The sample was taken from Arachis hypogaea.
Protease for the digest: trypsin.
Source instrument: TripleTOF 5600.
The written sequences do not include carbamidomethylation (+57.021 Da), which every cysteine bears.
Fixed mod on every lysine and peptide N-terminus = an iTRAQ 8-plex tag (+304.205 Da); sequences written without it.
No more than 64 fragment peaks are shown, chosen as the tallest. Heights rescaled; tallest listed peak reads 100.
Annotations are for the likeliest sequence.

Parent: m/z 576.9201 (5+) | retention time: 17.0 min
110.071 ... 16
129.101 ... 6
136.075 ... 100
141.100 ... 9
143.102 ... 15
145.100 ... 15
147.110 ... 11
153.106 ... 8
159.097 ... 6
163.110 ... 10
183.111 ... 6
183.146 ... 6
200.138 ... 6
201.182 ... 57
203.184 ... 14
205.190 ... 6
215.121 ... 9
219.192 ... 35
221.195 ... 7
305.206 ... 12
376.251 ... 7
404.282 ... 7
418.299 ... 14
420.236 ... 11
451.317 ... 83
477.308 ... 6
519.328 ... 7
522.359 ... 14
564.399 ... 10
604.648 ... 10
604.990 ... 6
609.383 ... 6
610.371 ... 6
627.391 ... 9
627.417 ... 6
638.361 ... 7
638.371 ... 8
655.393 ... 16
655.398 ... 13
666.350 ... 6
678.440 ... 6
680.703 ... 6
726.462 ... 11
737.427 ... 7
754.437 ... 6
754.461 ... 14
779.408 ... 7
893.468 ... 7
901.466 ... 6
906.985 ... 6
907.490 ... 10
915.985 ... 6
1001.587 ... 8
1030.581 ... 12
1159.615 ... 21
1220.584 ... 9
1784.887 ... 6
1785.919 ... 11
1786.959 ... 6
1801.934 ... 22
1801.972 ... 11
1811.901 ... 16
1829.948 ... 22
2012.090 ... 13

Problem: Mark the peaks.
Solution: y1 451.317 | y2 564.399 | y3 678.440 | b3 655.393 | b4 754.461 | b6 1030.581 | b7 1159.615 | b13 1829.948 | b15³⁺ 680.703 | b3-NH3 638.371 | b4-NH3 737.427 | b10-NH3²⁺ 779.408 | b13-H2O 1811.901 | a3 627.391 | a4 726.462 | a13 1801.934 | immonium H 110.071 | immonium Y 136.075

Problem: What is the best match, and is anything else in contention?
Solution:
  RGHVFEEMQRPGTPLYNIK (confident, 99%)

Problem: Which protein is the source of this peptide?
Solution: Tr-type G domain-containing protein (Ahy_B08g091358, A0A444Y212), residues 881 to 899 (shared; other genes: 7).

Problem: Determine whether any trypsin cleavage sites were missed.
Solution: The enzyme failed to cut after R1, giving a count of 1.

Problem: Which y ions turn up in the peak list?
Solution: y1, y2 and y3.

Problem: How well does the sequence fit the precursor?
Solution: Since the calculated m/z is 576.9211, the error works out to -1.7 ppm.